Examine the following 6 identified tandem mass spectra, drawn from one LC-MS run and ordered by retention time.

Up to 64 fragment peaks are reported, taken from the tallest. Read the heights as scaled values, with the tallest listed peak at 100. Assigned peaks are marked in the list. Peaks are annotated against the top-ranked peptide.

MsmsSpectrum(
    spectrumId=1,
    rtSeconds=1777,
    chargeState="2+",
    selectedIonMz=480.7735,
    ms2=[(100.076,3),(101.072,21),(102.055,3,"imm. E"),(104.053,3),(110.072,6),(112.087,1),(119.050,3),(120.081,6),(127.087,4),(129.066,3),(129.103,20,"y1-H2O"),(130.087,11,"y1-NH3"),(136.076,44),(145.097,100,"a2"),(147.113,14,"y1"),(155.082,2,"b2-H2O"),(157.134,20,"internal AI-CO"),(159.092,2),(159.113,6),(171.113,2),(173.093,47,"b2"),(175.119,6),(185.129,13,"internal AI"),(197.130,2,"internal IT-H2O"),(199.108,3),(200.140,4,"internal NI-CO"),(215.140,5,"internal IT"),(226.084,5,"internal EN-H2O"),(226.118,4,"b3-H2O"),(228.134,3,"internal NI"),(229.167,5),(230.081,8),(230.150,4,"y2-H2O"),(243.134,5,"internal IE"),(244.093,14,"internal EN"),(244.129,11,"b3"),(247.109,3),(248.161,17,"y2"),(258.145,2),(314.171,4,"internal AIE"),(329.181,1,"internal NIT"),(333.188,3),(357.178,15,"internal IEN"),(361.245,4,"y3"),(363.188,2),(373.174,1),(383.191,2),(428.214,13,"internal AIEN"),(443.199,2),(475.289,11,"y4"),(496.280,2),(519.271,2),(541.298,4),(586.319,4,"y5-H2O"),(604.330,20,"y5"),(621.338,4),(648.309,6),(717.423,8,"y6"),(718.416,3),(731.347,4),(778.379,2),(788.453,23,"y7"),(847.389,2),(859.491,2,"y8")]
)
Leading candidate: TAAIENITK - 99%

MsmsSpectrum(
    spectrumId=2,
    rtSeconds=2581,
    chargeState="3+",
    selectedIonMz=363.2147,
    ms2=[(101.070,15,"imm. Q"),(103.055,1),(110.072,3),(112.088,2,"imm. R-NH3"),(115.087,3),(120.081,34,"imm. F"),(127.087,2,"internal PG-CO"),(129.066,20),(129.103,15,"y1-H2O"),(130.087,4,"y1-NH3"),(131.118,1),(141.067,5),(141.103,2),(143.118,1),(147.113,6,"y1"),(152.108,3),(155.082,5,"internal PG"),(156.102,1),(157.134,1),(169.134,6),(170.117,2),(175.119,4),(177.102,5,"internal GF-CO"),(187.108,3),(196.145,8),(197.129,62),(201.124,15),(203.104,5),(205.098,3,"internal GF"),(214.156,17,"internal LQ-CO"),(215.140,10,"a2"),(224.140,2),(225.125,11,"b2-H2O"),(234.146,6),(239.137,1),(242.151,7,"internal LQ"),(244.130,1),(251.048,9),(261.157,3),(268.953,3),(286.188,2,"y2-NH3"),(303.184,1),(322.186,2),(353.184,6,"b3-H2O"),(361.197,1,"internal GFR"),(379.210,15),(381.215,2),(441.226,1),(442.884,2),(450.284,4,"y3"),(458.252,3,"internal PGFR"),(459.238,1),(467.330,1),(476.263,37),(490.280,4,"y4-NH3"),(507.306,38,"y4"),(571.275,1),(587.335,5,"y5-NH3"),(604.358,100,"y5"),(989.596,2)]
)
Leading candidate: ELQIPGFRK - 99%

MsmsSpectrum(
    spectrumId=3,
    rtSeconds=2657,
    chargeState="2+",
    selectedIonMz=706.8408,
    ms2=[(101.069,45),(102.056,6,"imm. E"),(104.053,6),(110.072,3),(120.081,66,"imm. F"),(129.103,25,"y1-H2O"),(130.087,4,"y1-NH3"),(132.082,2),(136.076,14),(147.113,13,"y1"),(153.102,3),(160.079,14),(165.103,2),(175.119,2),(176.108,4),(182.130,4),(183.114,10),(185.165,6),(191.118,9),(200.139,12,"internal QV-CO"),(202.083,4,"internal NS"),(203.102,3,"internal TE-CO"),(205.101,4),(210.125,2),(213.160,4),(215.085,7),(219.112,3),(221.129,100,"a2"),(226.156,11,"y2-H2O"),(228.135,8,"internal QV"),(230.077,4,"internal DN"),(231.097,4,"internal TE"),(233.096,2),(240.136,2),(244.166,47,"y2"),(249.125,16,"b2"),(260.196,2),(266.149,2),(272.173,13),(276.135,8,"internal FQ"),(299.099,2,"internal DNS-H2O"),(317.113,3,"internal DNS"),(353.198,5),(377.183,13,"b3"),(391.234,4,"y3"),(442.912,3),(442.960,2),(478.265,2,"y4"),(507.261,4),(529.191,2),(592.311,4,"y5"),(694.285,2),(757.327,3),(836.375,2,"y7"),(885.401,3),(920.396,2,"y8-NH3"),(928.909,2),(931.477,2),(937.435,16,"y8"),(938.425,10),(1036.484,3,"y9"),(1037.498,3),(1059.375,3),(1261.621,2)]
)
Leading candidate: TFQVTEDNSFPK - 99%

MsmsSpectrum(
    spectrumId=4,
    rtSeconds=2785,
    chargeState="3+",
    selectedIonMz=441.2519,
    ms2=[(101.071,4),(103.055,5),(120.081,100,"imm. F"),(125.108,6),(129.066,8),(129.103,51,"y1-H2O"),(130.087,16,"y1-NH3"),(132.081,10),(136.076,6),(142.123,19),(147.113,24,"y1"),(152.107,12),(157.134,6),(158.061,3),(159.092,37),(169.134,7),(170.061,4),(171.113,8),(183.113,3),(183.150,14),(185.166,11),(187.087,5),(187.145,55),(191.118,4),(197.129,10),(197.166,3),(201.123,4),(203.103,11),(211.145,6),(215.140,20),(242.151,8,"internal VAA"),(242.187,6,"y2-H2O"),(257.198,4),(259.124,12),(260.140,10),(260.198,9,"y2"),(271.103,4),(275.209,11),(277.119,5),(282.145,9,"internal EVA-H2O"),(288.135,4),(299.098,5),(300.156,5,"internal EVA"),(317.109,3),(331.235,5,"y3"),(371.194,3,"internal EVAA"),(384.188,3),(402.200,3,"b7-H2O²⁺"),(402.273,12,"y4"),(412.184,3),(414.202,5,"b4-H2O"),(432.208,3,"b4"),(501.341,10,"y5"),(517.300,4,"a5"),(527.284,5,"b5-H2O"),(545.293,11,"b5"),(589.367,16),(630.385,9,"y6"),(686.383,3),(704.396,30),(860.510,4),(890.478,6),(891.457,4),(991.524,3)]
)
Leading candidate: KSESLFEVAAIK - 99%

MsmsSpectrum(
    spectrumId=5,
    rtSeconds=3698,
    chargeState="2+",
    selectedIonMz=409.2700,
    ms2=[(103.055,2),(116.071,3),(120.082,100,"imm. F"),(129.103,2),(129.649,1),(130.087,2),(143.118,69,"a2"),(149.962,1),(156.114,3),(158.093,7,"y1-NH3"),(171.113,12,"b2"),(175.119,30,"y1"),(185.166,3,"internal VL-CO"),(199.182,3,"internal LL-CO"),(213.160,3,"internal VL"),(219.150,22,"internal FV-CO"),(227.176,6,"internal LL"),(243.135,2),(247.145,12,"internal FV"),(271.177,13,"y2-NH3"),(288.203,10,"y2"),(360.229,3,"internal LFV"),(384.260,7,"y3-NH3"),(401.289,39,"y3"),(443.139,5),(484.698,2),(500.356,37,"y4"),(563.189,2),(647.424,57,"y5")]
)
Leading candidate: GLFVLLR - 98%

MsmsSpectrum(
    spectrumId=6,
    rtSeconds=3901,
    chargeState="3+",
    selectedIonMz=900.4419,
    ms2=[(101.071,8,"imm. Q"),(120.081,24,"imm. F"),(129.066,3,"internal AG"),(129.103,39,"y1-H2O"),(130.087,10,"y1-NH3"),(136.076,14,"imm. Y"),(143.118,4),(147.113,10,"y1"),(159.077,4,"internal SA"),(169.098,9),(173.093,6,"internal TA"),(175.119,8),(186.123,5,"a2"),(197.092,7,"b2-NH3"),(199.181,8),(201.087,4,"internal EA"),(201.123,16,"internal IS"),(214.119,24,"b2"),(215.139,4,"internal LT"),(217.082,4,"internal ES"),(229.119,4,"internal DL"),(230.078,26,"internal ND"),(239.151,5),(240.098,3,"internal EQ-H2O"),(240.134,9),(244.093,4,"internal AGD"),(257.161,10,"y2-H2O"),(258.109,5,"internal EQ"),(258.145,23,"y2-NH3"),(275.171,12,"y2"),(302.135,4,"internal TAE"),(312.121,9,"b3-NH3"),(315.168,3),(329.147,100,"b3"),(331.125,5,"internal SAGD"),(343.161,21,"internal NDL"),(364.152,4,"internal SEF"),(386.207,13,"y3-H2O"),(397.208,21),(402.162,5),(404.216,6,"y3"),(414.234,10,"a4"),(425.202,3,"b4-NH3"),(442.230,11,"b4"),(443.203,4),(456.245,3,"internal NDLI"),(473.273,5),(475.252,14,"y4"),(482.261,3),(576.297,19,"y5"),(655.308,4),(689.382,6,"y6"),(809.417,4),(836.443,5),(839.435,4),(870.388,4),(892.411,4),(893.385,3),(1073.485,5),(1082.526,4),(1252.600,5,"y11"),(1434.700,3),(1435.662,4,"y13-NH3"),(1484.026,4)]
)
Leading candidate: VNDLISAGDAYKEAAESEFLTAEQK - 90%

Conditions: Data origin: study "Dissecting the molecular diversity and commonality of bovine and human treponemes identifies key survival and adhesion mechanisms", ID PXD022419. Sample details: material: cell pellet. The digesting enzyme was trypsin. Instrument used: Q Exactive.